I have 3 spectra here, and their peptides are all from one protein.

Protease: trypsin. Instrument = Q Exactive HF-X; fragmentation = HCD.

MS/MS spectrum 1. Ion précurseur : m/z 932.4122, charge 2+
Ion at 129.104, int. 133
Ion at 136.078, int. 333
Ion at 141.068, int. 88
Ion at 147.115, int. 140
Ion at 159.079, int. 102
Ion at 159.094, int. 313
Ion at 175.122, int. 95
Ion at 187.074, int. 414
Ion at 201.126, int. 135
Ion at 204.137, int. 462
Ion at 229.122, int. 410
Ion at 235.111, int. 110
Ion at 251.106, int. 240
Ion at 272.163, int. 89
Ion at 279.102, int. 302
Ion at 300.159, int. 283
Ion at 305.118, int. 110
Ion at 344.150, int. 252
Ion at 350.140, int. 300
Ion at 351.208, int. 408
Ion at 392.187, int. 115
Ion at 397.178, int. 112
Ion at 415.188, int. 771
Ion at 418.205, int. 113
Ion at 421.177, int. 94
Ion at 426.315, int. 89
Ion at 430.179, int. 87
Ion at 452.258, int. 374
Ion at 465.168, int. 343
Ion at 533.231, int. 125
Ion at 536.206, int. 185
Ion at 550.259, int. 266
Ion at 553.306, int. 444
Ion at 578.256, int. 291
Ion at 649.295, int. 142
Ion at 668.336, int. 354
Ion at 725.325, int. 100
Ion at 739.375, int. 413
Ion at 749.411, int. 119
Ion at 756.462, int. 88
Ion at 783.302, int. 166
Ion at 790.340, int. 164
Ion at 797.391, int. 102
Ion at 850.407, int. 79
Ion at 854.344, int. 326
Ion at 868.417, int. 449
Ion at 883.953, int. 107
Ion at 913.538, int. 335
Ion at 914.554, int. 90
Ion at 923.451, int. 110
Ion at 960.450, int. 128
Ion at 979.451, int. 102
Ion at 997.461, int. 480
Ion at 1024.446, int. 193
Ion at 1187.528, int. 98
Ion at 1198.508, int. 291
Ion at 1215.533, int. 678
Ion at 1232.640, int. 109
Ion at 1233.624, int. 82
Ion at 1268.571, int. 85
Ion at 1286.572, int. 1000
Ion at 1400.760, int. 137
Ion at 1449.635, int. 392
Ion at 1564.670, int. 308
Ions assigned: 147.115: y1, 204.137: y2, 351.208: y3, 452.258: y4, 553.306: y5, 668.336: y6, 739.375: y7, 868.417: y8, 997.461: y9, 1215.533: y10, 1286.572: y11, 1449.635: y12, 725.325: y12^2+, 1564.670: y13, 187.074: b2, 300.159: b3, 415.188: b4, 578.256: b5, 649.295: b6, 129.104: y1-H2O, 850.407: y8-H2O, 979.451: y9-H2O, 1198.508: y10-NH3, 1268.571: y11-H2O, 397.178: b4-H2O, 159.079: a2, 272.163: a3, 550.259: a5, 201.126: internal DI-CO, 229.122: internal DI, 235.111: internal YA, 251.106: internal DY-CO, 279.102: internal DY, 344.150: internal DID, 350.140: internal DYA, 392.187: internal IDY, 136.078: immonium Y, 159.094: immonium W
Assignment: ADIDYAW[+31.9898]EEADTTFGK, probability 90%

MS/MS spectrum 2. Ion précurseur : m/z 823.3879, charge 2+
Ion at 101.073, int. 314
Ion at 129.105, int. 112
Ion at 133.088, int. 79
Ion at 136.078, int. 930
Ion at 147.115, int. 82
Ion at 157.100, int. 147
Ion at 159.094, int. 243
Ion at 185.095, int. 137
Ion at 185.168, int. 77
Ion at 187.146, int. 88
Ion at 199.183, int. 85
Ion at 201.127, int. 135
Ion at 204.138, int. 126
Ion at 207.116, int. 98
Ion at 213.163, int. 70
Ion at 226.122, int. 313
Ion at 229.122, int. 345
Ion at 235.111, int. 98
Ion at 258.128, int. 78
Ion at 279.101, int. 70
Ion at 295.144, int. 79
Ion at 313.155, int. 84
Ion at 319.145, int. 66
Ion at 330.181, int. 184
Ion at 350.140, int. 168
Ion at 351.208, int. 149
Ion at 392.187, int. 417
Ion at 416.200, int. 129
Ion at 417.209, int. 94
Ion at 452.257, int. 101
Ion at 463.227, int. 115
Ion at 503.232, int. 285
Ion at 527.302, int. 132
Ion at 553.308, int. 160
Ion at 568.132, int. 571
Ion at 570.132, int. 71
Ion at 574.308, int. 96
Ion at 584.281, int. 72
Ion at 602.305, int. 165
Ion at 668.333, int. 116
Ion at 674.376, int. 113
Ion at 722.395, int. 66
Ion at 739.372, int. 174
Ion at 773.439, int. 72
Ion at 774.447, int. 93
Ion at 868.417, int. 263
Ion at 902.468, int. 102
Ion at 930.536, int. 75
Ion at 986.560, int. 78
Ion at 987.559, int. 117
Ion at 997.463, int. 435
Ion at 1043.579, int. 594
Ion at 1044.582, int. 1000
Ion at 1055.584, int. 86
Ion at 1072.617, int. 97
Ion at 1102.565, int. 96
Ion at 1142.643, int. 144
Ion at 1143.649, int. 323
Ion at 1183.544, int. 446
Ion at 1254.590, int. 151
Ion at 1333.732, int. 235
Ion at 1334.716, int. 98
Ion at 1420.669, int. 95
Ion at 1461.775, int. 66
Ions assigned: 147.115: y1, 204.138: y2, 351.208: y3, 452.257: y4, 553.308: y5, 668.333: y6, 739.372: y7, 868.417: y8, 997.463: y9, 1183.544: y10, 1254.590: y11, 229.122: b2, 392.187: b3, 463.227: b4, 129.105: y1-H2O, 201.127: a2, 350.140: internal DYA, 136.078: immonium Y, 159.094: immonium W
Assignment: IDYAWEEADTTFGK, probability 99%

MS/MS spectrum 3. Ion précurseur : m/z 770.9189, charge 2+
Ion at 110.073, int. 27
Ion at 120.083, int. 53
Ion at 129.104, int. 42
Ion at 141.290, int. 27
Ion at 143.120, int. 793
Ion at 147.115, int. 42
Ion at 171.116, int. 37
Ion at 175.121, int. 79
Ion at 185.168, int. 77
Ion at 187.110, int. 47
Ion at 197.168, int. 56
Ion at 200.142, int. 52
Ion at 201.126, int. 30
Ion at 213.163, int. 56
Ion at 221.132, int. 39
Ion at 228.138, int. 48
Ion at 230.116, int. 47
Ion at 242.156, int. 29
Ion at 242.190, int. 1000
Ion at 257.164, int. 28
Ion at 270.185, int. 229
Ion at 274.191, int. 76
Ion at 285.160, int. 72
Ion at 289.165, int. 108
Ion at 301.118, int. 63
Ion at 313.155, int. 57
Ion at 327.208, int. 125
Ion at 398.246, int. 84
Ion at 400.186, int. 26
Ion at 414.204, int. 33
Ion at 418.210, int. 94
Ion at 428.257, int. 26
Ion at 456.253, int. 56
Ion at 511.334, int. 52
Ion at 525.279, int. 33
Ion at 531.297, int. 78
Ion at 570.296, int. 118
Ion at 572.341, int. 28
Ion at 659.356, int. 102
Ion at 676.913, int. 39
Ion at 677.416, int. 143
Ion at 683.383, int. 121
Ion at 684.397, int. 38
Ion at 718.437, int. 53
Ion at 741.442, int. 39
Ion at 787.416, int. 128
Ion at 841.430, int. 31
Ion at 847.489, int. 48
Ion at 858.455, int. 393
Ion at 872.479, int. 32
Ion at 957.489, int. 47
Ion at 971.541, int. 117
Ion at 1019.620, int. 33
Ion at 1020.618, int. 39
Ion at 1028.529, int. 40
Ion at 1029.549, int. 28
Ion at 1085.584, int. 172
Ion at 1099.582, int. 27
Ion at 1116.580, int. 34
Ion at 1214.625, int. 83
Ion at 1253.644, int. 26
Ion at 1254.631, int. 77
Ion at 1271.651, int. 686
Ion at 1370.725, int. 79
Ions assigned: 175.121: y1, 289.165: y2, 418.210: y3, 531.297: y4, 659.356: y5, 787.416: y6, 858.455: y7, 971.541: y8, 1085.584: y9, 1214.625: y10, 1271.651: y11, 1370.725: y12, 171.116: b1, 270.185: b2, 327.208: b3, 456.253: b4, 570.296: b5, 683.383: b6, 841.430: y7-NH3, 1253.644: y11-H2O, 1254.631: y11-NH3, 143.120: a1, 242.190: a2, 428.257: a4, 200.142: internal NI-CO, 228.138: internal NI, 301.118: internal GEN, 400.186: internal VGEN, 414.204: internal GENI
Assignment: [+57.0215]-LVGENIAQQLENR, probability 85%; anything else, probability 15%

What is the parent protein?
Small ribosomal subunit protein uS3 (rpsC, A0A1D2KUI7, Brochothrix thermosphacta).

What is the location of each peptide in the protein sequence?
LVGENIAQQLENR (114-126), ADIDYAWEEADTTFGK (179-194), IDYAWEEADTTFGK (181-194).

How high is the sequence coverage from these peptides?
Covered residues: 29/220 (13%).